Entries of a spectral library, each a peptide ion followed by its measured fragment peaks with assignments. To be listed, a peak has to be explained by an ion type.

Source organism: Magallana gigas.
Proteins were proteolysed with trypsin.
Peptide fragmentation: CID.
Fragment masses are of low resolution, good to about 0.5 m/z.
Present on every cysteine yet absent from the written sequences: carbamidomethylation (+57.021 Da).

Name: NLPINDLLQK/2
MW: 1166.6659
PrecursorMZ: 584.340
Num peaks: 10
200.07 13 a2
228.14 10 b2
470.92 100 y8++
501.54 2 y4
527.47 4 y9++
575.03 8 parent-H2O++
730.41 3 y6
731.50 1 y6 iso1
940.57 72 y8
941.54 25 y8 iso1
Match confidence: firm

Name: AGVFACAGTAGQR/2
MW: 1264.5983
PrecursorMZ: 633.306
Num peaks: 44
228.15 12 b3
347.25 10 a4
360.25 40 y3
375.25 13 b4
418.27 23 a5
431.29 45 y4
432.31 7 y4 iso1
446.28 33 b5
447.33 7 b5 iso1
515.35 8 y5-NH3
519.80 88 y10++
532.28 27 y5
533.23 8 y5 iso1
560.43 5 y11-H2O++
569.31 26 y11++
571.43 7 y6-H2O
588.37 5 b6-H2O
589.33 100 y6
590.34 22 y6 iso1
606.31 42 b6
607.34 15 b6 iso1
624.17 92 parent-H2O++
659.22 7 b7-H2O
660.37 73 y7
661.43 22 y7 iso1
677.30 53 b7
678.32 12 b7 iso1
716.47 7 b8-H2O
734.35 9 b8
735.40 5 b8 iso1
817.41 18 b9-H2O
818.47 6 b9-H2O iso1
820.41 99 y8
821.36 39 y8 iso1
835.36 15 b9
888.43 17 b10-H2O
889.41 8 b10-H2O iso1
891.42 64 y9
892.45 25 y9 iso1
906.40 18 b10
907.50 7 b10 iso1
1038.42 20 y10
1039.45 10 y10 iso1
1091.46 8 b12
Match confidence: firm

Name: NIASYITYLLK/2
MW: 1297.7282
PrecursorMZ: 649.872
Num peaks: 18
200.13 10 a2
228.18 15 b2
299.23 7 b3
531.25 10 b5-H2O
536.36 19 y4
637.44 27 y5
640.94 69 parent-H2O++
662.39 7 b6
733.56 6 y6-NH3
745.40 6 b7-H2O
746.46 8 b7-NH3
750.54 24 y6
751.43 7 y6 iso1
763.54 9 b7
913.57 18 y7
1000.57 33 y8
1071.58 100 y9
1072.57 20 y9 iso1
Match confidence: firm